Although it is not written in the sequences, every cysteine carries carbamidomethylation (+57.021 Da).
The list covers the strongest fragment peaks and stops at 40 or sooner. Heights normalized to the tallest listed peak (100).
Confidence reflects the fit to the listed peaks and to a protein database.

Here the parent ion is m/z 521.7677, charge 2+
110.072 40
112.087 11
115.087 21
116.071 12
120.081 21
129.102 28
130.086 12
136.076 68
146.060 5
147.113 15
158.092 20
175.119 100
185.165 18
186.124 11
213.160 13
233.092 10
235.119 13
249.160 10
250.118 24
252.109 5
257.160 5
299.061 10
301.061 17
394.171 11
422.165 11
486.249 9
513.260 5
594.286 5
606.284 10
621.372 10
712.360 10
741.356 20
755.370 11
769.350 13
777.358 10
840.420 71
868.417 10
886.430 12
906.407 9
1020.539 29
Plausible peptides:
1) AAQEALYVR with a sodium ion in place of a proton (+21.982 Da) (unlocalised) - 0.90
Peak assignments: 175.12 y1 | 840.42 a8 | 136.08 immonium Y | 115.09 a2 | 741.36 a7 | 158.09 y1-NH3 | 769.35 b7 | 394.17 a4 | 755.37 y6-NH3 | 422.17 b4 | 112.09 immonium R-NH3 | 606.28 b6 | 868.42 b8 | 621.37 y5 | 486.25 y8++ | 257.16 y2-NH3 | 513.26 p-NH3++

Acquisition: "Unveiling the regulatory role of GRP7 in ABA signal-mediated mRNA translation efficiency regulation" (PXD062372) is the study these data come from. The analysed material came from Arabidopsis thaliana. Anti-FLAG immunoprecipitation from three-day-old seedlings; elution in SDS buffer, Coomassie gel, in-gel DTT reduction, iodoacetamide alkylation, trypsin digestion, acetonitrile peptide extraction; nanoLC-MS/MS on Q Exactive. Proteins were subjected to digestion with trypsin. The fragmentation method was HCD.